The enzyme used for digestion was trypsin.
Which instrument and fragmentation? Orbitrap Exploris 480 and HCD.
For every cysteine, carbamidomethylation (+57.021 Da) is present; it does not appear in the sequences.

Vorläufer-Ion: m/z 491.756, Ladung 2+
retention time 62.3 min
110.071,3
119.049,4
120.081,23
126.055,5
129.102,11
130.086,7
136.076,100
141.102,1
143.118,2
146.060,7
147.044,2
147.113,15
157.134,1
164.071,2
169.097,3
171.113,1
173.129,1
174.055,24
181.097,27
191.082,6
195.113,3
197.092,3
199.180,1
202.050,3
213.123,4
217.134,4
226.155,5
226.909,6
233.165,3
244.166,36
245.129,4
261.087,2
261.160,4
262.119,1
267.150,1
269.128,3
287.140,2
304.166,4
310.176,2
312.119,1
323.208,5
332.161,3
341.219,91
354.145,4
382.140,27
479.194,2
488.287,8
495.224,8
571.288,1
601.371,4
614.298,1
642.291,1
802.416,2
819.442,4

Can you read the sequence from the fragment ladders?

The precursor at m/z 491.756, charge 2+, has a neutral mass of 981.497 Da.

y series, read from the C-terminus, beginning at water plus a proton (19.018):
y1 147.113: +128.095 = K
y2 244.166: +97.053 = P
y3 341.219: +97.053 = P
y4 488.287: +147.068 = F
y5 601.371: +113.084 = L/I
y 819.442: +218.071 = a gap, perhaps A + M(+15.99), or M + S
Gap between the last y ion and the whole peptide (MH+): 163.06 = Y

Series: b; read from: N-terminus; start: a proton (1.007):
b 382.140: +381.133 = an unread stretch
b 495.224: +113.084 = L/I
b 642.291: +147.067 = F
The last b ion falls 322.20 short of MH+ minus water, which corresponds to an unread stretch

What the steps support is Y[218.071 Da]LFPPK; they leave the rest open. Read L as L or I.

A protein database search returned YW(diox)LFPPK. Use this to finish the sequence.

W(diox) weighs 218.069, for the gap of 218.071.
Whole peptide: calculated 981.496 Da, measured 981.497.

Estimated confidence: 0.90
Explained peaks:
120.081  immonium F
129.102  y1-H2O
130.086  y1-NH3
136.076  immonium Y
147.113  y1
195.113  internal PP
217.134  internal FP-CO
226.155  y2-H2O
233.165  internal LF-CO
244.166  y2
245.129  internal FP
261.160  internal LF
304.166  internal W(diox)L-CO
323.208  y3-H2O
332.161  internal W(diox)L
341.219  y3
354.145  a2
382.140  b2
488.287  y4
495.224  b3
601.371  y5
614.298  a4
642.291  b4
802.416  y6-NH3
819.442  y6